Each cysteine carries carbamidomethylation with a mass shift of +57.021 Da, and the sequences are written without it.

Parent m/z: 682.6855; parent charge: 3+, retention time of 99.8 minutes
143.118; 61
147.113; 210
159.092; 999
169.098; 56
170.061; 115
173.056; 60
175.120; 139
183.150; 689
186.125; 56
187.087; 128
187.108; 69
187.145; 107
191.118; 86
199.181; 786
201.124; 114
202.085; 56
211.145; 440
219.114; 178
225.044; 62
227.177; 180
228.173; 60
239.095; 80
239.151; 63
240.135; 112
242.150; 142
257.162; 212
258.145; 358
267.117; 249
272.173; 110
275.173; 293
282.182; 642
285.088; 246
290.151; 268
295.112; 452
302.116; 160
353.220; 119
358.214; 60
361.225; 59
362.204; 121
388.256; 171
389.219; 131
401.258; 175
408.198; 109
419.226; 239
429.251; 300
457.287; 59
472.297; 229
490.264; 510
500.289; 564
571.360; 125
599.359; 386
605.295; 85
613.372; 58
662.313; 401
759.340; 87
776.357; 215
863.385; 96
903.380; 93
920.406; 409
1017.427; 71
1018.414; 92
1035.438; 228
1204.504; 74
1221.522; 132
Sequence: LIPIAFAVWDGSNGDAGSQK (prob. 99%)
Error: +6.3 ppm
Matched intensity: 72%
Bonds covered: 13 of 19
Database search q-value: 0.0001
Interpreted peaks: y1 = 147.113; imm. W = 159.092; int DG = 173.056; int IP-CO = 183.150; int AF-CO = 191.118; a2 = 199.181; int SN = 202.085; int IP = 211.145; int AF = 219.114; b2 = 227.177; y2-H2O = 257.162; y2-NH3 = 258.145; y2 = 275.173; int PIA = 282.182; int AFA = 290.151; int WD = 302.116; y3 = 362.204; int AFAV = 389.219; y4 = 419.226; int PIAF = 429.251; y5 = 490.264; int PIAFA = 500.289; int PIAFAV = 599.359; y6 = 605.295; y7 = 662.313; y8 = 776.357; y9 = 863.385; y10-NH3 = 903.380; y10 = 920.406; y11-H2O = 1017.427; y11-NH3 = 1018.414; y11 = 1035.438; y12 = 1221.522

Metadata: Organisms in this study: Candidatus Kuenenia stuttgartensis and Candidatus Brocadia sapporoensis. Recorded for this sample: material: enrichment culture biomass. Proteolytic enzyme: trypsin. Mass spectrometer: Q Exactive. Fragmentation method: HCD.